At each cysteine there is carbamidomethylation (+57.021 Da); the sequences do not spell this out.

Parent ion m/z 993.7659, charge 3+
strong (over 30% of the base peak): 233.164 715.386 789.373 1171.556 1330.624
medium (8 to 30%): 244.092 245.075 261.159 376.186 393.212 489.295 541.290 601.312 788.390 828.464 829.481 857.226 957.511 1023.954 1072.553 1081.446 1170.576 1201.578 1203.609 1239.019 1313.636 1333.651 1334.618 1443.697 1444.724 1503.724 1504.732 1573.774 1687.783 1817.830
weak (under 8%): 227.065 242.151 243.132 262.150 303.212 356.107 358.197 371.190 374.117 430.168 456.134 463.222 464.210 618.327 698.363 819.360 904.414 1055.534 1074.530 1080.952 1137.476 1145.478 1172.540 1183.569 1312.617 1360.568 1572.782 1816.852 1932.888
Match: LFDQWEDNDEDELEEDELPEWKR
How sure: 99%
Competing matches: -
Formula: C130H183N31O50; Share of listed intensity explained: 56%; Precursor neutral mass: 2978.276 Da; Stretches of unproven order: L1-F2, Q4-W5, D7-D9, K22-R23
Fragment annotation: 303.212 is y2, 489.295 is y3, 618.327 is y4, 715.386 is y5, 358.197 is y5(2+), 828.464 is y6, 957.511 is y7, 1072.553 is y8, 1201.578 is y9, 1330.624 is y10, 1443.697 is y11, 1572.782 is y12, 1687.783 is y13, 1816.852 is y14, 1080.952 is y17(2+), 1145.478 is y18(2+), 261.159 is b2, 376.186 is b3, 819.360 is b6, 601.312 is y4-17, 698.363 is y5-17, 1055.534 is y8-17, 1183.569 is y9-18, 1312.617 is y10-18, 233.164 is a2, 227.065 is internal ED-18, 243.132 is internal EL, 244.092 is internal DQ, 245.075 is internal ED, 356.107 is internal EDE-18, 374.117 is internal EDE, 430.168 is internal DQW, 1573.774 is y12 isotope

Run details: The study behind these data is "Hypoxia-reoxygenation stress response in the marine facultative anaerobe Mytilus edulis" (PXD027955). The biological material was derived from Mytilus edulis. Conditions of this sample: material: digestive gland mitochondria; extract: phosphoprotein enrichment; treatment: normoxic control. The protease here was trypsin. The instrument used was Q Exactive.